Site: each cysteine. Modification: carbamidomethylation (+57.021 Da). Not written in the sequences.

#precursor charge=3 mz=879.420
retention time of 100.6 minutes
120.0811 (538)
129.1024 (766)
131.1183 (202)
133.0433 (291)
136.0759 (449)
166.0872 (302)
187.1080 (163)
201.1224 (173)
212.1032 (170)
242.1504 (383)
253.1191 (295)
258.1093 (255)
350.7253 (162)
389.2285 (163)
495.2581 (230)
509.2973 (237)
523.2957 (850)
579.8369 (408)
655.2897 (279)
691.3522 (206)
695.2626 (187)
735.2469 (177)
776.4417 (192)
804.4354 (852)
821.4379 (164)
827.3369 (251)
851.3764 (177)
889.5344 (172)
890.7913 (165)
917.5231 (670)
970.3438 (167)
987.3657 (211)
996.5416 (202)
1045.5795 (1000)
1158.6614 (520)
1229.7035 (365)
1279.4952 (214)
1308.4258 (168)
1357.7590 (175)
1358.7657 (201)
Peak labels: {"120.0811": "imm(F)", "133.0433": "imm(C(cam))", "136.0759": "imm(Y)", "166.0872": "y1", "187.1080": "int. SV", "242.1504": "int. LQ", "253.1191": "y2", "258.1093": "int. QE", "495.2581": "y4", "523.2957": "b9²⁺", "579.8369": "b10²⁺", "655.2897": "y5", "691.3522": "b6", "695.2626": "y11-H2O²⁺", "776.4417": "a7", "804.4354": "b7", "827.3369": "y7", "917.5231": "b8", "970.3438": "y8-NH3", "987.3657": "y8", "1045.5795": "b9", "1158.6614": "b10", "1229.7035": "b11", "1357.7590": "b12", "1358.7657": "b12 isotope"}
Match: ASVNRYILQLAQEYCGDCKNSF
Assignment confidence: 90%
Mods: only the fixed ones
Matched intensity: 74%
Bond coverage: 13 of 21
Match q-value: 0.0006
Peptide ends: one end was not made by the enzyme

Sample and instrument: Peptides were produced with Asp-N as the protease. Spectra were recorded on Orbitrap Exploris 480 using HCD fragmentation.